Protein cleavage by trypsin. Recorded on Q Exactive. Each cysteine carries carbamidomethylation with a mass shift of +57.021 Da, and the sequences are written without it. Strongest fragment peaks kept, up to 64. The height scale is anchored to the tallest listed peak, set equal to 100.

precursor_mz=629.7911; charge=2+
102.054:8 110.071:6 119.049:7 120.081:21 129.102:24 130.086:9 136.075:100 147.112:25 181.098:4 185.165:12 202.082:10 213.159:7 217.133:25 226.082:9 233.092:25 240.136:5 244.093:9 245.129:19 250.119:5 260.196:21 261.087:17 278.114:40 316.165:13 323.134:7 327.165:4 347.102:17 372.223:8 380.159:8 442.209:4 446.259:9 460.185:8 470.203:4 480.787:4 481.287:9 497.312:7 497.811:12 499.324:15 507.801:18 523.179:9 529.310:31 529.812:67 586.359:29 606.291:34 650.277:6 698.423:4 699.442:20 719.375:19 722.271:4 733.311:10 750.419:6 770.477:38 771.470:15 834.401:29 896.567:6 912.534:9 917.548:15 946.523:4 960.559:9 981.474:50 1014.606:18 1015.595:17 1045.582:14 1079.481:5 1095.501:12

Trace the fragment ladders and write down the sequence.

Charge 2+ and m/z 629.7911 put the neutral mass of the precursor at 1257.568 Da.

y ladder, starting at 19.018 for water plus a proton, read from the C-terminus:
y1 147.112: +128.094 = K
y2 260.196: +113.084 = L/I
y? 446.259: +186.063 = a mass that would fit W, or A + D, or E + G
y? 606.291: +160.032 = C(+57.02)
y? 719.375: +113.084 = L/I
y? 834.401: +115.026 = D
y? 981.474: +147.073 = F
y? 1095.501: +114.027 = N
Interval from the last y ion to the full peptide (MH+): 163.07 = Y

Putting the steps together: YNFDLC[186.063]LK. This is not a full sequence. L stands for leucine or isoleucine, which have the same mass.

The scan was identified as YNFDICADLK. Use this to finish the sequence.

The gap of 186.063 is AD, calculated 186.064.
Its calculated mass is 1257.570 Da, and the precursor gives 1257.568.

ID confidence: confident
Labelled peaks: 120.081 imm. F | 129.102 y1-18 | 130.086 y1-17 | 136.075 imm. Y | 147.112 y1 | 250.119 a2 | 260.196 y2 | 261.087 b2-17 | 278.114 b2 | 347.102 int(CAD) | 446.259 y4 | 460.185 int(DICA) | 523.179 b4-17 | 606.291 y5 | 719.375 y6 | 834.401 y7 | 981.474 y8 | 1095.501 y9
Further peaks fit a co-eluting peptide: ENPFAISPAALK, charge 2, m/z 629.34; its peaks: 244.093 b2 | 499.324 y5 | 586.359 y6 | 699.442 y7 | 770.477 y8 | 917.548 y9